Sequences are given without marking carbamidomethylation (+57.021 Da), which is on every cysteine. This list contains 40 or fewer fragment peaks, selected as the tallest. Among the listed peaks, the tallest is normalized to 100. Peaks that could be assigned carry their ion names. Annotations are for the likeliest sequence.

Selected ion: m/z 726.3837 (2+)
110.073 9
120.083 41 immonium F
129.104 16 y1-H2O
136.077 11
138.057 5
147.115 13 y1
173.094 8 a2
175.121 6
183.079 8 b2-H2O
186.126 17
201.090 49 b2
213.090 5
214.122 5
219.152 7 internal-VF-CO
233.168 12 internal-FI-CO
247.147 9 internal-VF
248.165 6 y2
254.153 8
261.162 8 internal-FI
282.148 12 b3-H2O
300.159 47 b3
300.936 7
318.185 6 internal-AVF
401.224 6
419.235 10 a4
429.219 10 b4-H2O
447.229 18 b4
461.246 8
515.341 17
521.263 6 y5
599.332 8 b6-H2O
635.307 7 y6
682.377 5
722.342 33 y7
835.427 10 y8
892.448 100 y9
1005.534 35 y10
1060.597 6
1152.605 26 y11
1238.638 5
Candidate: EAVFIGISNSGETK [very strong]
Modifications: none
Chemical formula: C63H102N16O23
Calculated mass: 1450.7304 Da
Error: +15.5 ppm
Intensity explained: 81%
Bonds covered: 10 of 13
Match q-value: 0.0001
From protein: MurR/RpiR family transcriptional regulator (RAK27_02160, A0AAW9K2C0)
Position in protein: 179-192
Species: Carnobacterium maltaromaticum
Residues the ladder does not order: E1-A2, S10-E12

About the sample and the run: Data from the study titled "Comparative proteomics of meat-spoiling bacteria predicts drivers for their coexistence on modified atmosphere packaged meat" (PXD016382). Digestion: trypsin. The instrument in this experiment was Q Exactive HF-X; ions were fragmented by HCD.